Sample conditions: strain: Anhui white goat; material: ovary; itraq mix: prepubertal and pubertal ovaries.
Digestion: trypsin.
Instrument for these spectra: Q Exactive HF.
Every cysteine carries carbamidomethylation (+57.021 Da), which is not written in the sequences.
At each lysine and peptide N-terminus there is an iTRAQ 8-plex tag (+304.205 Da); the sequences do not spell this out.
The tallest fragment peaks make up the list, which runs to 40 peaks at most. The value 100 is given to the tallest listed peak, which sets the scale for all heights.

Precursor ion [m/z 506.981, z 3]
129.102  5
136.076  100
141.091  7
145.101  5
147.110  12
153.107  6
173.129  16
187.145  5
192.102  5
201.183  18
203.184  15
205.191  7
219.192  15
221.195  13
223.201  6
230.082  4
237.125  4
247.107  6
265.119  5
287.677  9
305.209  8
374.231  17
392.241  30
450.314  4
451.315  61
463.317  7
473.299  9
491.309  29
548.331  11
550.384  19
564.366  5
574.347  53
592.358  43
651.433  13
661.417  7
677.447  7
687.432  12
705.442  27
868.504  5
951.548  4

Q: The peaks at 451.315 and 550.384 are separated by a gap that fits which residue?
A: Gap of 99.069 observed, consistent with residue mass 99.068 for valine (V).

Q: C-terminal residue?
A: Lysine, i.e. K.

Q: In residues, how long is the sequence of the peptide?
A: Length: 8 residues.

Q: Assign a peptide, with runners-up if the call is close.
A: SVTLYTVK
Assignment confidence: 0.99
Other possibilities: none close

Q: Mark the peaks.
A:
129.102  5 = ?
136.076  100 = imm(Y)
141.091  7 = ?
145.101  5 = ?
147.110  12 = ?
153.107  6 = ?
173.129  16 = ?
187.145  5 = ?
192.102  5 = ?
201.183  18 = ?
203.184  15 = ?
205.191  7 = ?
219.192  15 = ?
221.195  13 = ?
223.201  6 = ?
230.082  4 = ?
237.125  4 = ?
247.107  6 = YT-18 internal
265.119  5 = YT internal
287.677  9 = ?
305.209  8 = tag ion
374.231  17 = ?
392.241  30 = b1
450.314  4 = ?
451.315  61 = y1
463.317  7 = a2
473.299  9 = b2-18
491.309  29 = b2
548.331  11 = ?
550.384  19 = y2
564.366  5 = a3
574.347  53 = b3-18
592.358  43 = b3
651.433  13 = y3
661.417  7 = ?
677.447  7 = a4
687.432  12 = b4-18
705.442  27 = b4
868.504  5 = b5
951.548  4 = b6-18

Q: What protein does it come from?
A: Neurolysin, mitochondrial (NLN, A0A452FYR5), residues 418 to 425 (shared; other genes: 5).

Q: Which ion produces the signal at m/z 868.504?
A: For m/z 868.504, the assignment is b5: the first 5 residues (SVTLY), charge 1+.

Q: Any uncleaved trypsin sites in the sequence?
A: No.